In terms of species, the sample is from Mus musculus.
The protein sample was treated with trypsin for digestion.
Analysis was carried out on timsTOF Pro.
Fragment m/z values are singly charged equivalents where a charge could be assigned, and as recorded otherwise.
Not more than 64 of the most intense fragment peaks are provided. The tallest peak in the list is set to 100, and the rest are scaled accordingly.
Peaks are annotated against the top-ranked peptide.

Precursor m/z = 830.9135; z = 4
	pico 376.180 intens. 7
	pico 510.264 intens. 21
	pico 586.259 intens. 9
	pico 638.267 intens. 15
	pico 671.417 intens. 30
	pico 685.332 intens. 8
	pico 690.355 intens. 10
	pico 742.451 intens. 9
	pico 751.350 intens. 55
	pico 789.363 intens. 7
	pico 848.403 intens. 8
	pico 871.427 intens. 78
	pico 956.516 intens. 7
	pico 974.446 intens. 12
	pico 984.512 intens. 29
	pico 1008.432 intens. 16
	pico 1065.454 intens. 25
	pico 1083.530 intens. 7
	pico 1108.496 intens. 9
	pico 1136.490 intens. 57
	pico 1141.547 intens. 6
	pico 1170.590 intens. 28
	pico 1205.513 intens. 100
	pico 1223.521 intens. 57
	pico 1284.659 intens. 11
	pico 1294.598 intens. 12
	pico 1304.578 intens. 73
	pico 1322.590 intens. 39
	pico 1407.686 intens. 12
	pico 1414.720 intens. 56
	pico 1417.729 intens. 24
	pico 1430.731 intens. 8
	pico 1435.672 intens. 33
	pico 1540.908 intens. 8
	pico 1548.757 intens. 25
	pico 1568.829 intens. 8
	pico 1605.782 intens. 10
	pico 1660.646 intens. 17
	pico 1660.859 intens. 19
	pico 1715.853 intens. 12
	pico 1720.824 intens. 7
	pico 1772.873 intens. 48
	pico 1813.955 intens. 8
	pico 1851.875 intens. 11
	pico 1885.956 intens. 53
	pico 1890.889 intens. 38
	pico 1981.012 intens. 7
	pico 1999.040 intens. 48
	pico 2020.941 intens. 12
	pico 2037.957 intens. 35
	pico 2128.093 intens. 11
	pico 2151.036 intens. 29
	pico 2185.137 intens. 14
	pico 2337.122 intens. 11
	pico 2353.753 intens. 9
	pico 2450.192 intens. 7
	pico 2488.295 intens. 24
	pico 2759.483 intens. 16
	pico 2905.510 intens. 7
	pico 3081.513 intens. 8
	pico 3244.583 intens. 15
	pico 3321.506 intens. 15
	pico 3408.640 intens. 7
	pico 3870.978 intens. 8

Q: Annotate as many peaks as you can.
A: y4+ 510.264 | y7+ +YPT 871.427 | y8+ +I 984.512 | y9+ +W 1170.590 | y11+ +FI 1430.731 | y14+ +NNG 1715.853 | y15+ +G 1772.873 | y16+ +L 1885.956 | y17+ +I 1999.040 | y19+ +SV 2185.137 | b5+ 638.267 | b6+ +L 751.350 | b6++ 376.180 | b7+ +P 848.403 | b8+ +C[Carbamidomethyl] 1008.432 | b9+ +G 1065.454 | b10+ +A 1136.490 | b11+ +S 1223.521 | b12+ +V 1322.590 | b13+ +I 1435.672 | b14+ +L 1548.757 | b15+ +G 1605.782 | b18+ +NNG 1890.889 | b19+ +F 2037.957 | b20+ +I 2151.036 | b21+ +W 2337.122 | b22+ +I 2450.192 | y6-H2O+ 690.355 | y17-H2O+ 1981.012 | b11-H2O+ 1205.513 | b12-H2O+ 1304.578 | b19-NH3+ 2020.941 | a10+ 1108.496 | a12+ 1294.598 | a13+ 1407.686

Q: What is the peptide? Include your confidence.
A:
1. THFHDLPC[Carbamidomethyl]GASVILGNNGFIWIYPTPEHK (near certain)

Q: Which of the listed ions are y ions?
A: y4, y7, y8, y9, y11, y14, y15, y16, y17 and y19.

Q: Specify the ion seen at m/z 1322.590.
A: The signal at m/z 1322.590 is annotated b12+: the first 12 residues (THFHDLPCGASV), charge 1+.

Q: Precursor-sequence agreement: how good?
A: The deviation from the calculated m/z of 830.9132 is +0.4 ppm.